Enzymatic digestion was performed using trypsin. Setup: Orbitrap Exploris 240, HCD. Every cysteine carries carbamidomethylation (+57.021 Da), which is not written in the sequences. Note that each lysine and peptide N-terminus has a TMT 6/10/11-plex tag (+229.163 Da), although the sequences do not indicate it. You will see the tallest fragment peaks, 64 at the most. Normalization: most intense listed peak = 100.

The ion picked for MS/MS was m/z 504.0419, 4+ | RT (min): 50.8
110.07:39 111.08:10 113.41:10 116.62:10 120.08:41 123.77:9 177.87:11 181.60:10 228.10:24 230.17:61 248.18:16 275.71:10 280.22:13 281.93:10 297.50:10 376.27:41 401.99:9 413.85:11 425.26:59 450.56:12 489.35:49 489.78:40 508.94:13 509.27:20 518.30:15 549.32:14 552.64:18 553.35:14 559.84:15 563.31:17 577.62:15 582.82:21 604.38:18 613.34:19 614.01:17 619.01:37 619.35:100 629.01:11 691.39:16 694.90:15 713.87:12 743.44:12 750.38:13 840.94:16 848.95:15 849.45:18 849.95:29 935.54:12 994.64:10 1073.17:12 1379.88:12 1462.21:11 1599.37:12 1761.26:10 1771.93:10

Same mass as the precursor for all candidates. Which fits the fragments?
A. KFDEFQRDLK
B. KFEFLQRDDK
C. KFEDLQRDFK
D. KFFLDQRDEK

Option: A; peptide: KFDEFQRDLK. Matches (b and y ions) = 10 for A, 3 for B, 4 for C and 3 for D.

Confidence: 0.99
Annotated peaks: 230.17 (tag ion), 425.26 (b3 2+), 489.35 (y2), 376.27 (y1), 120.08 (Imm-F), 489.78 (b4 2+), 582.82 (y7 2+), 509.27 (b8 3+ isotope), 604.38 (y3), 563.31 (b5 2+), 518.30 (y6 2+), 508.94 (b8 3+), 743.44 (y4-NH3), 713.87 (y9 2+)